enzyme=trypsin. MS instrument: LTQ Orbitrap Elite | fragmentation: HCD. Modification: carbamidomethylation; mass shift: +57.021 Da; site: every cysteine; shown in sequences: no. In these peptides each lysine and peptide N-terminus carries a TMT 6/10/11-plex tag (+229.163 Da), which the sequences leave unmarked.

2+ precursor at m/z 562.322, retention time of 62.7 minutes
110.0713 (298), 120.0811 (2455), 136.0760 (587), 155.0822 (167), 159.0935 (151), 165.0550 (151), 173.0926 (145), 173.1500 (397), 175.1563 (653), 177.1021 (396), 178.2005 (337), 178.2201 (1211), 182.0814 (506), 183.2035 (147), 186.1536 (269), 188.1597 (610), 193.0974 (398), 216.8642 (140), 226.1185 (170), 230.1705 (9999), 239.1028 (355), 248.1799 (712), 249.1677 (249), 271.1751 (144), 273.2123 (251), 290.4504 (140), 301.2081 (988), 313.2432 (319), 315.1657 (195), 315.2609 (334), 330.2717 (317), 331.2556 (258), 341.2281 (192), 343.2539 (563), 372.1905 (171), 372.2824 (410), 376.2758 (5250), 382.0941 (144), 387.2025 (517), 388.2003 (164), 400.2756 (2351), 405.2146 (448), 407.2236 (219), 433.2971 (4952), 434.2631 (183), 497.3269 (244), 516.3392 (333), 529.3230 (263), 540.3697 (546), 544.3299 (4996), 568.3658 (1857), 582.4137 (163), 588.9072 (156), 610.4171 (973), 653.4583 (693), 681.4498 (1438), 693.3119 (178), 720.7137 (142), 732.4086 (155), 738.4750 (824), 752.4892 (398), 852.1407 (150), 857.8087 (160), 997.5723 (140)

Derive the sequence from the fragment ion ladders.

The precursor sits at m/z 562.322 with charge 2+, so the neutral mass is 1122.629 Da.

b series | from N-terminus | start H+ (1.007):
b1 301.2081: +300.2008 = A with the terminal +229.16
b2 400.2756: +99.0675 = V
b3 497.3269: +97.0513 = P
b4 610.4171: +113.0902 = L/I
b5 681.4498: +71.0327 = A
b6 738.4750: +57.0252 = G
MH+ - H2O - last b ion: 367.15 = unidentified residues

Result: AVPLAG[gap 367.15], incomplete where a mass is shown. Any L could be I.

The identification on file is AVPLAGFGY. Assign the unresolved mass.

Gap 367.15 -> FGY (367.153)
The whole peptide comes to 1122.628 Da, against 1122.629 measured.

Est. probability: 0.99
Identified fragments:
182.0814 → y1
239.1028 → y2
301.2081 → b1
400.2756 → b2
497.3269 → b3
610.4171 → b4
681.4498 → b5
738.4750 → b6
273.2123 → a1
372.2824 → a2
653.4583 → a5
120.0811 → imm. F
136.0760 → imm. Y
230.1705 → intact tag